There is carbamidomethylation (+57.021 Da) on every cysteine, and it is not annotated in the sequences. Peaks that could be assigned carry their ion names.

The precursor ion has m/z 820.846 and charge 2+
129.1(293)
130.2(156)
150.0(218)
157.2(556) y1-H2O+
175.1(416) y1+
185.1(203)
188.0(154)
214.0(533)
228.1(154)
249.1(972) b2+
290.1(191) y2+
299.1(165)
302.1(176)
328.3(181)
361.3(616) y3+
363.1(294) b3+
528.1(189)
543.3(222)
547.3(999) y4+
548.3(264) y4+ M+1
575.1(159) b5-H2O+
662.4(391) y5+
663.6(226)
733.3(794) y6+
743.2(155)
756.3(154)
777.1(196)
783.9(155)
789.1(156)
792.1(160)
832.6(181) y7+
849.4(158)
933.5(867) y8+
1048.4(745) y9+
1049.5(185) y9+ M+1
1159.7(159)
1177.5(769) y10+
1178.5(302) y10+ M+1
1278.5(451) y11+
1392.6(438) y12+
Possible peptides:
  TM(ox)NTEDTVADWADR [99%]
PTMs: oxidation on M2; Formula: C66H101N19O28S; Theoretical neutral mass: 1639.6784 Da; Share of listed intensity explained: 70%; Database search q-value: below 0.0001; Protein's organism: Mycolicibacterium smegmatis; Stretches of unproven order: T1-M2

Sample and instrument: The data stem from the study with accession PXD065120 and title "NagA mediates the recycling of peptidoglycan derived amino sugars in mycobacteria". The sample is from Mycolicibacterium smegmatis. Sample conditions: material: whole cells; medium: Middlebrook 7H9; time: mid-exponential phase (OD600 0.8); genotype: nagA deletion mutant. Protein cleavage by trypsin. Spectra were acquired on Orbitrap Fusion. Fragment masses are of low resolution, good to about 0.5 m/z.